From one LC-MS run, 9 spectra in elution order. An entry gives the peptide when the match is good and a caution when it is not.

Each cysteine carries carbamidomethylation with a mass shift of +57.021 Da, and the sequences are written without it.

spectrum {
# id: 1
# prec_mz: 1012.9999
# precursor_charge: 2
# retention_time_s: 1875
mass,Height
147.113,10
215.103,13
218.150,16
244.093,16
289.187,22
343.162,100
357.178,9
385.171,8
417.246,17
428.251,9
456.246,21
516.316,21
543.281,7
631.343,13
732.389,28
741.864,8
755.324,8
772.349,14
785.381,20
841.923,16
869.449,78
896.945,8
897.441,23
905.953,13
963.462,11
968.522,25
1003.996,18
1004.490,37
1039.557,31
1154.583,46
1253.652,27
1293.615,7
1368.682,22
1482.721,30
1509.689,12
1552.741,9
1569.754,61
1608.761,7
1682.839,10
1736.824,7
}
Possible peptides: no reliable match
A peptide near this m/z would explain some peaks: VDQLSNDVNAVHTDVQAAK, charge 2, m/z 1012.51; its peaks: y1 147.113, b2 215.103, y2 218.150, y3 289.187, b3 343.162, y4 417.246, b4 456.246, y5 516.316, b5 543.281, y6 631.343, y7 732.389, b7 772.349, y8 869.449, y9 968.522, y10 1039.557

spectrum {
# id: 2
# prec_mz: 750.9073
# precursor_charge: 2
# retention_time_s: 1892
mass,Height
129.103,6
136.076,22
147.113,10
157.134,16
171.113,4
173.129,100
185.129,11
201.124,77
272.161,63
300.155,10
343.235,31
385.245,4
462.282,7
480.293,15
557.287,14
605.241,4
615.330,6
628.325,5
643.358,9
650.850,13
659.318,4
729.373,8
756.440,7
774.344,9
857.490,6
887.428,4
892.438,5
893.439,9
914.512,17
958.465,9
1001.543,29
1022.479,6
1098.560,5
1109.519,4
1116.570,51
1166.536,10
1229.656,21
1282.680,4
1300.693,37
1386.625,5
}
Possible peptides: none found

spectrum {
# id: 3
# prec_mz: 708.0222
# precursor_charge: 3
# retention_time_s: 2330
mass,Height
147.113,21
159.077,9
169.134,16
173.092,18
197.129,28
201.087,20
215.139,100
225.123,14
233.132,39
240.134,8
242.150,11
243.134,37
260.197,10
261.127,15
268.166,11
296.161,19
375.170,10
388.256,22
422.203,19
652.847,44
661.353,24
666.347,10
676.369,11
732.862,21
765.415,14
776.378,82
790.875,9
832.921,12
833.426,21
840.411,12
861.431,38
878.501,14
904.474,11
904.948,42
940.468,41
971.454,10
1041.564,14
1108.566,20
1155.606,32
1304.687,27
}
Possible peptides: none found
A peptide near this m/z would explain some peaks: M[Oxidation]INYLVDEFKK, charge 2, m/z 708.37; its peaks: y1 147.113, b2 261.127, b3 375.170, y5 666.347, y6 765.415, y7 878.501, y8 1041.564, y9 1155.606

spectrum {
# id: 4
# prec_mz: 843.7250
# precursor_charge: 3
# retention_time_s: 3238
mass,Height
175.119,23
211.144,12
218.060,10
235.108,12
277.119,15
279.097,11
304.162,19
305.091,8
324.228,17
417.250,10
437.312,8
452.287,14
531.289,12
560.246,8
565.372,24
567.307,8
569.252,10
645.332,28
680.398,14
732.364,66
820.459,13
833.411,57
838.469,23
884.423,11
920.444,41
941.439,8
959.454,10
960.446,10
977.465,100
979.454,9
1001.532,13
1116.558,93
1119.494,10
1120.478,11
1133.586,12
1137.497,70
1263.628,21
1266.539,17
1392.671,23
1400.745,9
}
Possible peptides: no peptide assigned

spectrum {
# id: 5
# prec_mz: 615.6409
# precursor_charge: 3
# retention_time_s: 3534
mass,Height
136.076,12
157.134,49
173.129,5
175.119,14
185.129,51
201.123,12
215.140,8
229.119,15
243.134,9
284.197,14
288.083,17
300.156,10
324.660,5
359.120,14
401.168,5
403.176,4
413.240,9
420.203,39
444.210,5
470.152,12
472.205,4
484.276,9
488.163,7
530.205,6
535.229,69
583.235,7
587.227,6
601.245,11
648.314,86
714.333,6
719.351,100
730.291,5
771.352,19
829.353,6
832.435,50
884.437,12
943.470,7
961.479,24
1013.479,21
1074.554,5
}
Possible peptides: unassigned

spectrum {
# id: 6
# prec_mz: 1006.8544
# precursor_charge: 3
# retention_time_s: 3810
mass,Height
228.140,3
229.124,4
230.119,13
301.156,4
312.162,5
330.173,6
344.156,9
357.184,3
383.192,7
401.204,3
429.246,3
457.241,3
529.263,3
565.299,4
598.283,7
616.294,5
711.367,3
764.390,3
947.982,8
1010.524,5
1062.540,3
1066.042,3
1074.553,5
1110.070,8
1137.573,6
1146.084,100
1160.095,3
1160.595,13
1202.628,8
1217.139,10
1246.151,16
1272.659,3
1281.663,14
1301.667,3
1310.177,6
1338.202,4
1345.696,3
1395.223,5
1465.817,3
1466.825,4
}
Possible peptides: no confident match

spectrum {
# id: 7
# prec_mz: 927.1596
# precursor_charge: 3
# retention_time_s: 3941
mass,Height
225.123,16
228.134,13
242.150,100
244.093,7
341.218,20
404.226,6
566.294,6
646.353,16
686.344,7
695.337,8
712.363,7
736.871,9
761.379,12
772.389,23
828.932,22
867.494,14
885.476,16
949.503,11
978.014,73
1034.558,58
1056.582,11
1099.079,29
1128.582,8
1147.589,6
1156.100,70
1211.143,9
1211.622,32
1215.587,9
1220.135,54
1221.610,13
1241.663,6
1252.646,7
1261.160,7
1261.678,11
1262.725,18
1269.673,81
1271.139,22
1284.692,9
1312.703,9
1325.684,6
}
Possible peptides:
  LQVQNELGQILATRPELDDIEASAR | 0.99
Mods: none; Precursor mass error: +2.1 ppm; Order not fixed by the main ion series: L1-Q2, P15-D18, I20-E21, A22-R25
Fragment assignments:
225.123: b2-NH3
228.134: QV internal
242.150: b2
244.093: NE internal
341.218: b3
404.226: y4
566.294: b5-NH3
646.353: y6
686.344: y12^2+
695.337: b6-NH3
712.363: b6
736.871: y13^2+
761.379: y7
772.389: y14^2+
828.932: y15^2+
885.476: y16^2+
949.503: y17^2+
978.014: y18^2+
1034.558: y19^2+
1099.079: y20^2+
1147.589: y21-NH3^2+
1156.100: y21^2+
1211.622: y22-NH3^2+
1215.587: y11
1220.135: y22^2+
1261.160: y23-NH3^2+
1261.678: y23-NH3^2+ isotope
1269.673: y23^2+

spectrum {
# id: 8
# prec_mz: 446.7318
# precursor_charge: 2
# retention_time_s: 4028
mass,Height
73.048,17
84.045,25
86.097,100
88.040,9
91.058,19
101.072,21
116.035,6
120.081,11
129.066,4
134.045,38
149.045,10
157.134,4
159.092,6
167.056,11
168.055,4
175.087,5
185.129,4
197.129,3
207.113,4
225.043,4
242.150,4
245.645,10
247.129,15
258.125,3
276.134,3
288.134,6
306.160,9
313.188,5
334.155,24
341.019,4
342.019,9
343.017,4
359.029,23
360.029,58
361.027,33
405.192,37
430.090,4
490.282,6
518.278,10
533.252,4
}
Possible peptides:
  FWAIQLD | 0.90
Mods: none; Precursor mass error: -0.0 ppm; Order not fixed by the main ion series: F1-W2
Fragment assignments:
84.045: immonium Q-NH3
86.097: immonium L/I
88.040: immonium D
101.072: immonium Q
116.035: y1-H2O
120.081: immonium F
134.045: y1
157.134: AI-CO internal
159.092: immonium W
185.129: AI internal
242.150: IQ internal
247.129: y2
258.125: WA internal
306.160: a2
313.188: AIQ internal
334.155: b2
405.192: b3
490.282: a4
518.278: b4

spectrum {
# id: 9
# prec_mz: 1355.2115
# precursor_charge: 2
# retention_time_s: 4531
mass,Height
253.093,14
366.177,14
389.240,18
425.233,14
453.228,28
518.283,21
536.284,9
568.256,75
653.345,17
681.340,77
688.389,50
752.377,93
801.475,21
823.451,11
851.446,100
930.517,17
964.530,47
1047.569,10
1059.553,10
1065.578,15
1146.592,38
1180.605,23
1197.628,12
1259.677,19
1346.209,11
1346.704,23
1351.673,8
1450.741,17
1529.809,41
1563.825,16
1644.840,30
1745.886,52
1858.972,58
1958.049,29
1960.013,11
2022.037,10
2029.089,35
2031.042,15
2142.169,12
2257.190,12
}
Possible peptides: unidentified

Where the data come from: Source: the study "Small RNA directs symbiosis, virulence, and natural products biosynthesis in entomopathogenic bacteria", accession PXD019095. Species of origin: Photorhabdus laumondii. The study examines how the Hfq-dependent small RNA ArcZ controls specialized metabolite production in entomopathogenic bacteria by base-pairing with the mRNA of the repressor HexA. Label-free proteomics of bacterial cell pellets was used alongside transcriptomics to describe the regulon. Cell pellets lysed in deoxycholate buffer, reduced with TCEP, alkylated with chloroacetamide, trypsin digested, desalted on C18 spin columns; nanoLC C18 30 min gradient on Q Exactive Plus, label-free quantification. Peptides were produced with trypsin as the protease.